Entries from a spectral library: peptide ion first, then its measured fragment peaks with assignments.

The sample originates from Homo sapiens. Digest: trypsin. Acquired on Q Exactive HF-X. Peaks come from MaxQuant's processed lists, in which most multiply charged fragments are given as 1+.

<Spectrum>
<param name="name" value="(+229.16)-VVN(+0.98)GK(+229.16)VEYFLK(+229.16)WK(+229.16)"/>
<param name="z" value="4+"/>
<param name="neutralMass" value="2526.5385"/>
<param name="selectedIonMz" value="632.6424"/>
<x>110.072 120.081 136.076 155.126 156.124 173.150 175.120 176.160 183.150 186.153 188.160 230.171 255.146 301.245 329.240 343.255 376.277 428.308 442.324 446.316 543.336 562.357 668.447 683.469 796.552 822.524 871.561 919.615 936.608 957.616 1025.712 1032.699 1106.152 1106.718 1107.640 1109.161 1179.769 1185.726 1228.786 1263.839 1342.834 1348.793 1438.922 1454.910 1471.874 1495.861 1553.979 1608.949 1739.101 1811.085 1829.103 1896.226 1943.126 1946.135 1966.204 1985.225 2044.204 2100.254 2199.322 2298.388 2352.410 2354.415 2371.431 2527.548</x>
<h>3 4 4 4 3 6 9 3 4 4 4 69 7 16 27 5 15 9 5 6 34 15 4 6 6 4 5 6 4 4 4 5 4 9 4 11 5 7 7 50 6 3 3 7 6 4 4 3 17 7 38 51 5 5 5 50 4 13 7 7 3 6 100 81</h>
<assignment>"" "F immonium" "Y immonium" "" "" "" "" "" "" "" "" "intact tag" "" "a1" "b1" "" "y1" "b2" "" "" "b3" "y2" "" "" "" "" "" "y3" "" "b5" "" "y4" "" "" "" "" "y5" "b7" "" "" "y6" "b8" "" "" "y7" "b9" "" "b10" "" "" "" "" "" "" "b11" "y10" "" "y11" "y12" "" "" "" "" "precursor"</assignment>
</Spectrum>
Confidence: 0.99

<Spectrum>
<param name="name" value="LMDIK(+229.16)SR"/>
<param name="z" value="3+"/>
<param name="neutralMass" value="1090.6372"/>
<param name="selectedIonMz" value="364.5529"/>
<x>104.053 110.072 112.087 113.071 115.087 116.071 124.112 158.093 169.134 172.116 175.119 197.129 201.070 201.124 214.678 215.823 217.138 219.080 229.119 230.171 232.141 237.135 245.125 247.075 262.152 298.086 313.245 330.271 333.055 347.168 357.746 376.277 386.261 415.260 445.299 471.350 473.330 480.779 481.272 558.383 559.379 575.368 577.379 578.376 586.378 602.384 619.410 673.371 675.379 690.395 692.406 693.404 715.468 717.419 732.495 786.505 806.422 821.437 823.447 824.445 830.495 847.522 860.524 978.563</x>
<h>13 4 7 3 3 3 17 9 100 3 25 2 2 20 2 3 29 3 2 35 3 2 6 8 6 8 2 3 14 2 3 3 8 4 2 4 2 2 3 3 6 6 6 7 8 12 9 2 4 11 6 11 5 3 89 2 4 13 7 14 12 94 2 93</h>
<assignment>"M immonium" "" "R-NH3 immonium" "" "" "" "" "y1-NH3" "" "" "y1" "" "" "internal-DI-CO" "" "" "a2" "internal-MD-CO" "internal-DI" "intact tag" "" "" "y2-NH3" "internal-MD" "y2" "" "" "" "" "" "y4-H2O++" "" "" "y5-H2O++" "internal-K(+229.16)S" "internal-IK(+229.16)" "" "y6-H2O++" "y6-NH3++" "internal-IK(+229.16)S" "" "" "" "" "internal-DIK(+229.16)" "y3-NH3" "y3" "" "" "" "" "" "y4-NH3" "internal-MDIK(+229.16)" "y4" "" "" "" "" "" "b5" "y5" "" "y6"</assignment>
</Spectrum>
Confidence: 0.99